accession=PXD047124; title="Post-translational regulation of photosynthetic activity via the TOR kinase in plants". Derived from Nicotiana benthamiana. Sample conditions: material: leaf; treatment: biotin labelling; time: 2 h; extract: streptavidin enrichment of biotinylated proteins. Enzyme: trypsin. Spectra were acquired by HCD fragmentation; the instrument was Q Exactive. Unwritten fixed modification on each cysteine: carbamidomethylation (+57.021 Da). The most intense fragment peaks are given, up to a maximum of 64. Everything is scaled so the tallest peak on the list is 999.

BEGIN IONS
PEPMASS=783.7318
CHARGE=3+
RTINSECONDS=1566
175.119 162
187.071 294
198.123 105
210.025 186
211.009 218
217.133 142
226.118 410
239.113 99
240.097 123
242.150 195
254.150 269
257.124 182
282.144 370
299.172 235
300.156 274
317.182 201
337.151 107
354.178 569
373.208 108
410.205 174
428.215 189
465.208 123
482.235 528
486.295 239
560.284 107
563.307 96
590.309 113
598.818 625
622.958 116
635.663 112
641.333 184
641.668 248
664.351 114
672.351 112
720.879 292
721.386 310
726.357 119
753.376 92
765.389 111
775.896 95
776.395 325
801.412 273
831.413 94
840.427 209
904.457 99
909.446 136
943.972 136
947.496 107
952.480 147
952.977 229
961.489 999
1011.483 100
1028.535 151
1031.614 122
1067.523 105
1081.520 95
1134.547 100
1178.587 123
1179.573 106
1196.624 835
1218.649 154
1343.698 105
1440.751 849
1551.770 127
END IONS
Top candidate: EGLQPQQQPFPANLHTSTVEK - 0.99
Mods: none | Elemental formula: C103H161N29O34 | Calculated monoisotopic mass: 2348.1761 Da | Share of listed intensity explained: 71% | Cleavages seen: 10 of 20 | Observed mass: 2348.174 Da
Fragment annotation: 187.07 b2, 198.12 int(QP-CO), 226.12 int(QP), 239.11 int(HT), 242.15 int(LQ), 257.12 int(QQ), 282.14 b3-H2O, 299.17 int(GLQ), 300.16 b3, 354.18 int(QPQ), 410.21 b4-H2O, 428.22 b4, 482.24 int(QPQQ), 563.31 y5, 590.31 y11-NH3²⁺, 598.82 y11²⁺, 664.35 y6, 672.35 y12²⁺, 720.88 y13²⁺, 721.39 y13²⁺ M+1, 726.36 int(PQQQPF), 775.90 y14-H2O²⁺, 776.40 y14-NH3²⁺, 801.41 y7, 840.43 y15-NH3²⁺, 904.46 y16-NH3²⁺, 909.45 b8, 952.48 y17-H2O²⁺, 952.98 y17-NH3²⁺, 961.49 y17²⁺, 1028.54 y9, 1196.62 y11, 1343.70 y12, 1440.75 y13, 1551.77 y14-NH3